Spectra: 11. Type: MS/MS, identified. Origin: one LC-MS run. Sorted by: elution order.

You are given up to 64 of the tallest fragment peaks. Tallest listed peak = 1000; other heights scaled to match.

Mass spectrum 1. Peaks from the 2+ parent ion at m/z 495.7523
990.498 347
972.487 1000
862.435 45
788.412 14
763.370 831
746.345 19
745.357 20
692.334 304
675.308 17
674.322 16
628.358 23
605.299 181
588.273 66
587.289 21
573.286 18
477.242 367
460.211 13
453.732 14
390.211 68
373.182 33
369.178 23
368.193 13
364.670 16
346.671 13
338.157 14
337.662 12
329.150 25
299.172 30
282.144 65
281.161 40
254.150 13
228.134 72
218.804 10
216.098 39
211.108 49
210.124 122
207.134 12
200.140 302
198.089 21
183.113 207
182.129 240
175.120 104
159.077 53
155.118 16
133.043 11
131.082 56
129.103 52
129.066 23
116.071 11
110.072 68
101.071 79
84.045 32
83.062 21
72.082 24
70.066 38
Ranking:
1. QVASQSSQR, probability 0.99
Precursor error: +1.0 ppm
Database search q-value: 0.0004
From protein: Nucleoprotein TPR (TPR, P12270)
Residues: 914-922
Organism: Homo sapiens
Residues whose order the peaks leave open: S7-Q8
Annotated peaks:
72.082: Imm-V
84.045: Imm-Q-17
101.071: a1
131.082: int. AS-28
159.077: int. AS
175.120: y1
198.089: int. SQ-18
200.140: a2
210.124: b2-18
211.108: b2-17
216.098: int. SQ
228.134: b2
281.161: b3-18
282.144: b3-17
299.172: b3
337.662: y6-18^2+
338.157: y6-17^2+
346.671: y6^2+
368.193: b4-18
369.178: b4-17
373.182: y3-17
390.211: y3
460.211: y4-17
477.242: y4
587.289: y5-18
588.273: y5-17
605.299: y5
674.322: y6-18
675.308: y6-17
692.334: y6
745.357: y7-18
746.345: y7-17
763.370: y7
862.435: y8
990.498: precursor

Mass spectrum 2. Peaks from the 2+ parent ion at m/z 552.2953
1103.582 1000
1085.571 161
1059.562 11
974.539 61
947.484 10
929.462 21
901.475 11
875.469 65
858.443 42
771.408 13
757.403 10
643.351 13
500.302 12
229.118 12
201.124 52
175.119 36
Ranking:
1. EVSGATVRER, probability 0.90
Precursor error: +2.7 ppm
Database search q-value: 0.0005
From protein: Sterile alpha motif domain-containing protein 15 (SAMD15, Q9P1V8)
Residues: 170-179
Organism: Homo sapiens
Residues whose order the peaks leave open: S3-E9
Annotated peaks:
175.119: y1
201.124: a2
229.118: b2
643.351: y5-17
771.408: y7-17
858.443: y8-17
875.469: y8
901.475: a9
929.462: b9
974.539: y9
1103.582: precursor

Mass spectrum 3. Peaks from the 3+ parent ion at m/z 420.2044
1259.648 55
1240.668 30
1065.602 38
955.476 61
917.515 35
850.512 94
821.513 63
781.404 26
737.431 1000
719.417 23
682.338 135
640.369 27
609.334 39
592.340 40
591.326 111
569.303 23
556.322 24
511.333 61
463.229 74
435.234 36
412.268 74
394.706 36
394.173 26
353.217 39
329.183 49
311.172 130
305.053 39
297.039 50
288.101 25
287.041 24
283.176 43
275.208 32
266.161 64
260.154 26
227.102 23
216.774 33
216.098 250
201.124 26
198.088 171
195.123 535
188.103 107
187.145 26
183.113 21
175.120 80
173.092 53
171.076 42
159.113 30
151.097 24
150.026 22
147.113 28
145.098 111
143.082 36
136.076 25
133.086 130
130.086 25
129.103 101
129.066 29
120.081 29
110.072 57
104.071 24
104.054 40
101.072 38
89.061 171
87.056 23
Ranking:
1. TAMSSVGANHQR, probability 0.90
Precursor error: +2.3 ppm
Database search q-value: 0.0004
From protein: Host cell factor 1 (HCFC1, P51610)
Residues: 1122-1133
Organism: Homo sapiens
Residues whose order the peaks leave open: T1-A2, G7-Q11
Annotated peaks:
87.056: Imm-N
101.072: Imm-Q
104.054: Imm-M
110.072: Imm-H
145.098: a2
173.092: b2
175.120: y1
682.338: y6
781.404: y7
955.476: y9

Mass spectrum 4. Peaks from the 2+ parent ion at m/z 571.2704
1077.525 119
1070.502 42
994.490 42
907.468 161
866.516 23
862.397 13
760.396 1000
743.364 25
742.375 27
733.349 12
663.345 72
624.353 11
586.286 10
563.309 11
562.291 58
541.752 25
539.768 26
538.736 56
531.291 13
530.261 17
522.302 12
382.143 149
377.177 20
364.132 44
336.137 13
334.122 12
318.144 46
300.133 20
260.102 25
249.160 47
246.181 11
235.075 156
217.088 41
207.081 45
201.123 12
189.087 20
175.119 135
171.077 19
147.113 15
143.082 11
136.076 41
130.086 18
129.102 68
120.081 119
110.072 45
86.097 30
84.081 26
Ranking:
1. M(ox)SFPTGKSDR, probability 0.99
Precursor error: +2.5 ppm
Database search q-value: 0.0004
From protein: Exosome complex component 10 (EXOSC10, Q01780)
Residues: 867-876
Organism: Homo sapiens
Residues whose order the peaks leave open: G6-K7, S8-D9
Annotated peaks:
84.081: Imm-K-17
120.081: Imm-F
171.077: b2-64
175.119: y1
207.081: a2
235.075: b2
318.144: b3-64
364.132: b3-18
377.177: y3
382.143: b3
562.291: y5
586.286: int. PTGKSD
663.345: y6
742.375: y7-18
743.364: y7-17
760.396: y7
907.468: y8
994.490: y9

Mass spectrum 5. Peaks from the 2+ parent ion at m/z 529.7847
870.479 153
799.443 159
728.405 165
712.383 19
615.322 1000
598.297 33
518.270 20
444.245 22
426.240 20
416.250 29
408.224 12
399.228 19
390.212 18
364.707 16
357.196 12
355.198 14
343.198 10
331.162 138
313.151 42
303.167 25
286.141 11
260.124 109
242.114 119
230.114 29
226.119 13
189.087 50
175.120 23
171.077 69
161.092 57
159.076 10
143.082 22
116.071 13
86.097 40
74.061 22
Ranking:
1. TSAALPQSQR, probability 0.99
Precursor error: +3.0 ppm
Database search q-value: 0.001
From protein: FERM domain-containing protein 4A (FRMD4A, Q9P2Q2)
Residues: 983-992
Organism: Homo sapiens
Residues whose order the peaks leave open: T1-S2, S8-Q9
Annotated peaks:
74.061: a1
86.097: Imm-L/I
143.082: int. AA
159.076: int. SA
161.092: a2
171.077: b2-18
175.120: y1
189.087: b2
226.119: int. PQ
230.114: int. SAA
242.114: b3-18
260.124: b3
303.167: a4
313.151: b4-18
331.162: b4
343.198: int. SAAL
364.707: y6^2+
390.212: y3
416.250: a5
426.240: b5-18
444.245: b5
518.270: y4
598.297: y5-17
615.322: y5
728.405: y6
799.443: y7
870.479: y8

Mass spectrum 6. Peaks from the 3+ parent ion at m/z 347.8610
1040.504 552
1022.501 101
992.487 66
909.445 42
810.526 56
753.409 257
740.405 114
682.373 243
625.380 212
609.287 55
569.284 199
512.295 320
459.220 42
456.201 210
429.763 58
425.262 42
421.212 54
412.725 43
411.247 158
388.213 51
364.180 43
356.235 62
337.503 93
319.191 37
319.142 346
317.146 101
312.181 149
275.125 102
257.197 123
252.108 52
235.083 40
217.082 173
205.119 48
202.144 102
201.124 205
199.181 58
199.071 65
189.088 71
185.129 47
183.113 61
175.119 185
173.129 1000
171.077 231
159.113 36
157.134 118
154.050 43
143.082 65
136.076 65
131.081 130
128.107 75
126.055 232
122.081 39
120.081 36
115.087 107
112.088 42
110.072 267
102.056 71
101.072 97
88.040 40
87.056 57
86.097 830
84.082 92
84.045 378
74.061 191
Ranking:
1. TVTDLTVHR, probability 0.99
Precursor error: -0.3 ppm
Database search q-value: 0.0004
From protein: Spindle and centriole-associated protein 1 (SPICE1, Q8N0Z3)
Residues: 35-43
Organism: Homo sapiens
Residues whose order the peaks leave open: T1-V2
Annotated peaks:
74.061: a1
86.097: Imm-L/I
88.040: Imm-D
110.072: Imm-H
112.088: Imm-R-17
173.129: a2
175.119: y1
183.113: b2-18
201.124: b2
312.181: y2
411.247: y3
512.295: y4
625.380: y5
740.405: y6

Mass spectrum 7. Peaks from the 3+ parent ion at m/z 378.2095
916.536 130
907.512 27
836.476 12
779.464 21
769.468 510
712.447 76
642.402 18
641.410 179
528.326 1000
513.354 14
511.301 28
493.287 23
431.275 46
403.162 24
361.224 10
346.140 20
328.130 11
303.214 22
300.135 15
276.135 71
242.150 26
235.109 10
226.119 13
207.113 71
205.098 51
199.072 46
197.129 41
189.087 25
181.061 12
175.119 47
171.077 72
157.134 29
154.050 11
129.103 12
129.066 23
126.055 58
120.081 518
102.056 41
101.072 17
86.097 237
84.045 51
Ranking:
1. ESFGALPQKR, probability 0.99
Precursor error: +2.7 ppm
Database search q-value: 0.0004
From protein: Formin-1 (FMN1, Q68DA7)
Residues: 167-176
Organism: Homo sapiens
Residues whose order the peaks leave open: E1-S2
Annotated peaks:
84.045: Imm-E-18
86.097: Imm-L/I
101.072: Imm-Q
102.056: a1
120.081: Imm-F
129.066: int. GA
175.119: y1
189.087: a2
199.072: b2-18
205.098: int. FG
207.113: int. SF-28
226.119: int. PQ
235.109: int. SF
242.150: int. GAL
276.135: int. FGA
303.214: y2
346.140: b3-18
403.162: b4-18
431.275: y3
493.287: y9-18^2+
511.301: y4-17
528.326: y4
641.410: y5
712.447: y6
769.468: y7
916.536: y8

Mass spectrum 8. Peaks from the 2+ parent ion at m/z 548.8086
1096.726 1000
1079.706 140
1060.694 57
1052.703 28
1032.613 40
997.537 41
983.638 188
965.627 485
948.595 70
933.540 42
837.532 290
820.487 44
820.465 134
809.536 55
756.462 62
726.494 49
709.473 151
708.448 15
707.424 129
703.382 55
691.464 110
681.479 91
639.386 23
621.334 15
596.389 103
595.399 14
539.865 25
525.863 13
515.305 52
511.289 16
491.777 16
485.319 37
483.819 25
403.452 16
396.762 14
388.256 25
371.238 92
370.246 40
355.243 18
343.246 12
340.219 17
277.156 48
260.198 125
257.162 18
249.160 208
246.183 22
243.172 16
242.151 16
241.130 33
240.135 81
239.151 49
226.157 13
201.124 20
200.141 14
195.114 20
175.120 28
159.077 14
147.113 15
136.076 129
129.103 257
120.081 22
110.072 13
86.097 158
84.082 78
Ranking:
1. YIAKDLM(ox)KV, probability 0.90
Precursor error: +2.6 ppm
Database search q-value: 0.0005
From protein: HEAT repeat-containing protein 1 (HEATR1, Q9H583)
Residues: 1013-1021
Organism: Homo sapiens
Residues whose order the peaks leave open: A3-K4, D5-M7, K8-V9
Annotated peaks:
84.082: Imm-K-17
86.097: Imm-L/I
136.076: Imm-Y
246.183: y2
249.160: a2
277.156: b2
621.334: y5
756.462: y7-64
820.465: y7
933.540: y8

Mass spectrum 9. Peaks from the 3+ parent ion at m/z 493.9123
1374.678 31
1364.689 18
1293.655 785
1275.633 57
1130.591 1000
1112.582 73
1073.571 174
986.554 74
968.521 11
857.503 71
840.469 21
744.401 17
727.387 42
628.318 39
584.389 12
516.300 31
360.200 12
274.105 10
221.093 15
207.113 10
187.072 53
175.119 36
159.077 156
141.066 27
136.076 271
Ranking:
1. DAYGSELVERGQR, probability 0.99
Precursor error: +2.5 ppm
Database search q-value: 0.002
From protein: Long-chain-fatty-acid--CoA ligase 1 (ACSL1, P33121)
Residues: 228-240
Organism: Homo sapiens
Residues whose order the peaks leave open: S5-E6, L7-E9, G11-Q12
Annotated peaks:
136.076: Imm-Y
159.077: a2
175.119: y1
187.072: b2
221.093: int. YG
274.105: int. GSE
360.200: y3
516.300: y4
628.318: y5-17
727.387: y6-17
840.469: y7-17
857.503: y7
968.521: y8-18
1073.571: y9
1112.582: y10-18
1130.591: y10
1293.655: y11
1364.689: y12

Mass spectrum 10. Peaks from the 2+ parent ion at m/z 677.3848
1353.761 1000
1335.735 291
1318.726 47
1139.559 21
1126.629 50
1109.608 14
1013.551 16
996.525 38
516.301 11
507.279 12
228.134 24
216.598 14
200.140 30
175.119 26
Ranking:
1. QVIGPLTEGQRR, probability 0.90
Precursor error: +1.9 ppm
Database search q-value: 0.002
From protein: Conserved oligomeric Golgi complex subunit 5 (COG5, Q9UP83)
Residues: 565-576
Organism: Homo sapiens
Residues whose order the peaks leave open: Q1-V2, G4-E8, G9-R11
Annotated peaks:
175.119: y1
200.140: a2
228.134: b2
507.279: y9^2+
516.301: y4
996.525: y9-17
1013.551: y9
1109.608: y10-17
1126.629: y10
1353.761: precursor

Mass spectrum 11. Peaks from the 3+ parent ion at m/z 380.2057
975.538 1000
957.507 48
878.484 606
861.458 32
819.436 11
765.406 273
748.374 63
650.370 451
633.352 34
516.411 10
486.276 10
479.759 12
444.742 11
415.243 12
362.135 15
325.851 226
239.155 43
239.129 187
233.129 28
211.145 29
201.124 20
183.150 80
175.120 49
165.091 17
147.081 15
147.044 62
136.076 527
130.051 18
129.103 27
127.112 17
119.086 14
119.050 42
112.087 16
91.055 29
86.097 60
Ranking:
1. YPLDFARTR, probability 0.99
Precursor error: +1.9 ppm
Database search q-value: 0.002
Residues whose order the peaks leave open: F5-T8
Annotated peaks:
86.097: Imm-L/I
112.087: Imm-R-17
136.076: Imm-Y
175.120: y1
183.150: int. PL-28
211.145: int. PL
233.129: a2
325.851: y8^3+
415.243: y3-17
479.759: y8-17^2+
486.276: y4-17
633.352: y5-17
650.370: y5
748.374: y6-17
765.406: y6
861.458: y7-17
878.484: y7
975.538: y8

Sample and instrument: Sample origin: Homo sapiens. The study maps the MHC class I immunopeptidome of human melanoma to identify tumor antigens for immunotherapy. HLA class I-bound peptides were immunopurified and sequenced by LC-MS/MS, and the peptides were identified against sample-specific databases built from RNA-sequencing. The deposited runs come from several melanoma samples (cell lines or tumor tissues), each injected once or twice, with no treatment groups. Sample details: extract: MHC class I immunoprecipitated peptides. The peptides were not produced by a protease digestion step. Instrument for these spectra: orbitrap.